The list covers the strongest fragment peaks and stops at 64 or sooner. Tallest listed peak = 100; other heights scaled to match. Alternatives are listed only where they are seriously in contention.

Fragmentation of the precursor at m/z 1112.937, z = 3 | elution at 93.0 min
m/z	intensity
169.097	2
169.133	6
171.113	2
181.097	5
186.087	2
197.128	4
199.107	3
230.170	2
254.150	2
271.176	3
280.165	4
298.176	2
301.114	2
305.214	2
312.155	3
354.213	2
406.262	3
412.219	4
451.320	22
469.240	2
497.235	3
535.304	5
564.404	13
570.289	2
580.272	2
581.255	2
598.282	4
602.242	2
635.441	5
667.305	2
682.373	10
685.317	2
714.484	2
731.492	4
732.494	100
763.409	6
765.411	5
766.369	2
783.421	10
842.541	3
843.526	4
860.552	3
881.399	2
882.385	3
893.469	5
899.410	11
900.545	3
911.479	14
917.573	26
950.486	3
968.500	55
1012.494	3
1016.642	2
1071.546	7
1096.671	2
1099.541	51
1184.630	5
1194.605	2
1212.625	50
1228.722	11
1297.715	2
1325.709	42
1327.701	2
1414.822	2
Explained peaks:
y1 451.320
y2 564.404
y3 635.441
y4 732.494
y5 860.552
y6 917.573
y7 1016.642
y9 1228.722
y11 1414.822
b1 406.262
b2 535.304
b3 682.373
b4 783.421
b5 911.479
b6 968.500
b7 1099.541
b8 1212.625
b9 1325.709
y4-H2O 714.484
y5-NH3 843.526
y6-NH3 900.545
y8-NH3 1096.671
b4-H2O 765.411
b5-H2O 893.469
b6-H2O 950.486
b8-H2O 1194.605
a7 1071.546
a8 1184.630
a9 1297.715
PA internal 169.097
PV-CO internal 169.133
PT-CO internal 171.113
PT-H2O internal 181.097
QG internal 186.087
PV internal 197.128
PT internal 199.107
PVG internal 254.150
PTV-H2O internal 280.165
PTV internal 298.176
NGE internal 301.114
VDP internal 312.155
PTVN internal 412.219
PTVNG internal 469.240
PTVNGE internal 598.282
intact tag 305.214
Best candidate: [TMTpro]-TEFTQGMILPTVNGESVDPVGQPALK[TMTpro]
Confidence: 0.99
Mods: a TMTpro tag on the N-terminus and a TMTpro tag on K26; Calculated mass: 3335.7932 Da; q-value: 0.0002; From protein: Activator of 90 kDa heat shock protein ATPase homolog 1 (Ahsa1, M0R811); Organism: Rattus norvegicus; Neutral mass: 3335.789 Da; Order not fixed by the main ion series: P10-E15, S16-V17, D18-P19

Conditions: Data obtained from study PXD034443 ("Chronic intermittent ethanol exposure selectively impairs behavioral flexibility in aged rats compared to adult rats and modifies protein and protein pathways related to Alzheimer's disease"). This sample is of Rattus norvegicus origin. The sample: material: hippocampus; time: aged (70 weeks old at start); tmt mix: ethanol gavage and water gavage rats; fraction: 4. Proteolysis: trypsin. The data come from Q Exactive HF.